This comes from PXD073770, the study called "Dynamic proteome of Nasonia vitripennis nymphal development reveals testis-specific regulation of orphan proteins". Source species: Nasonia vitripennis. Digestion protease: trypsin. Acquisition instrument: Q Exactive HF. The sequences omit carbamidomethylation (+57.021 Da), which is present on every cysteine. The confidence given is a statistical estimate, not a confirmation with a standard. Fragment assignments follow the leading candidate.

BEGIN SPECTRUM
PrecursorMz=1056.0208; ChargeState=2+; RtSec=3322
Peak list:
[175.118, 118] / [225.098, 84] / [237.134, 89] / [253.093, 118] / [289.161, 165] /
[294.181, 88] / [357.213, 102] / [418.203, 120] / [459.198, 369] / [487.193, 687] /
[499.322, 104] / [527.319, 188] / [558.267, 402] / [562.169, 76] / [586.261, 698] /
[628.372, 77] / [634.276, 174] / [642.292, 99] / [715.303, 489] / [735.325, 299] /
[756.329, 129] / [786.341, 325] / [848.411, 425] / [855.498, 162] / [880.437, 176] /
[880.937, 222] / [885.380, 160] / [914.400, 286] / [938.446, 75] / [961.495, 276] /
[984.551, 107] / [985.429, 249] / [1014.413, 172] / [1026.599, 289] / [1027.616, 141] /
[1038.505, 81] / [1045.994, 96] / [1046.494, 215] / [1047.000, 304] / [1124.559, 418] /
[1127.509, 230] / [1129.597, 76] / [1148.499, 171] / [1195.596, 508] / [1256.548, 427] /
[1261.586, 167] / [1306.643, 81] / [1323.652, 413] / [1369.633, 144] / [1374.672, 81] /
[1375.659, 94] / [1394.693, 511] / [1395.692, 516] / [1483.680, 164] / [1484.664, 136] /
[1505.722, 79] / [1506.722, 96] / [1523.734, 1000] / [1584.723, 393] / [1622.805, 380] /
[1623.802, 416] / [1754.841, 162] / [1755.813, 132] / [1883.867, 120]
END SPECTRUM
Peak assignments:
- 294.181: y2 +FK
- 642.292: y5 +SCT
- 756.329: y6 +N
- 885.380: y7 +E
- 1014.413: y8 +E
- 1127.509: y9 +L
- 1256.548: y10 +E
- 1369.633: y11 +I
- 1483.680: y12 +N
- 1584.723: y13 +T
- 1754.841: y15 +GI
- 1883.867: y16 +E
- 357.213: b3 +KVE
- 527.319: b5 +GI
- 628.372: b6 +T
- 855.498: b8 +NI
- 984.551: b9 +E
- 499.322: a5
- 1047.000: precursor-H2O^2+
Shortlist:
1. KVEGITNIELEENSCTFK (confidence 0.99)
Molecular formula: C90H147N23O33S | Share of listed intensity explained: 22% | Cleavages seen: 12 of 17 | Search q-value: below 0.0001 | Taxon: Nasonia vitripennis | Measured neutral mass: 2110.027 Da | Stretches of unproven order: K1-V2, G4-I5, S14-T16, F17-K18
Likely co-fragmented peptide: AYDHVEAQAYILTSEEGGR, 2+, precursor 1055.00. Ions: y1 175.118, y3 289.161, y4 418.203, b4 487.193, b5 586.261, y6 634.276, b6 715.303, y7 735.325, b7 786.341, y8 848.411, b8 914.400, y9 961.495, y10 1124.559, b10 1148.499, y11 1195.596, b11 1261.586, y12 1323.652, b12 1374.672, y13 1394.693, y14 1523.734, y15 1622.805